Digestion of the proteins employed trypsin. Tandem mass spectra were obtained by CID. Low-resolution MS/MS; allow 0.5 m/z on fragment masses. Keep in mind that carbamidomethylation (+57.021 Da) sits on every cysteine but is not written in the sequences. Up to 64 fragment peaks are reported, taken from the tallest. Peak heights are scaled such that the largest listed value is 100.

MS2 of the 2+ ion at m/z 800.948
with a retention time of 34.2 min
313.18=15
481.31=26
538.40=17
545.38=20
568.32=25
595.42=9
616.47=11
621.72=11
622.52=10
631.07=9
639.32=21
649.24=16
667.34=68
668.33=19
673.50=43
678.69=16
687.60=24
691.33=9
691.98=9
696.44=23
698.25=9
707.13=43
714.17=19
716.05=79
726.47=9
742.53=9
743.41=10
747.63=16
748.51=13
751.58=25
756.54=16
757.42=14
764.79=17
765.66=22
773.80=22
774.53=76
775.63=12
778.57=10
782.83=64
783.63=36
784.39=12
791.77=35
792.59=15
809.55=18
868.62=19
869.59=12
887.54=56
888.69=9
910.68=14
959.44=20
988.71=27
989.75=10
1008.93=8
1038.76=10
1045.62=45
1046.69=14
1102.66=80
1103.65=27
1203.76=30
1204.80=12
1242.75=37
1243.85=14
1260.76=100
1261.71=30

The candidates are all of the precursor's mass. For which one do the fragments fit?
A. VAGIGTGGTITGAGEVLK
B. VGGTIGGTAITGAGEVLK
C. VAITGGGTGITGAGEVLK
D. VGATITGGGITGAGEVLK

Candidate A. Matching b and y ions: 16 for A, 8 for B, 11 for C and 9 for D.

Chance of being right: 0.99
Interpreted peaks:
* 1260.76 = y14
* 1102.66 = y12
* 716.05 = y16 2+
* 774.53 = y8
* 887.54 = y9
* 1045.62 = y11
* 673.50 = y7
* 1242.75 = b15
* 791.77 = precursor-H2O 2+
* 1203.76 = y13
* 1261.71 = y14 iso1
* 1103.65 = y12 iso1
* 988.71 = y10
* 481.31 = b6-H2O
* 751.58 = y17 2+
* 687.60 = y15 2+
* 696.44 = b9-H2O
* 545.38 = y5
* 809.55 = b10-H2O
* 538.40 = b7-H2O
* 756.54 = y8-H2O
* 1046.69 = y11 iso1
* 910.68 = b11-H2O
* 1243.85 = b15 iso1
* 775.63 = y8 iso1
* 1204.80 = y13 iso1
* 616.47 = y6
* 989.75 = y10 iso1
* 595.42 = b8-H2O
* 631.07 = y14 2+
* 888.69 = y9 iso1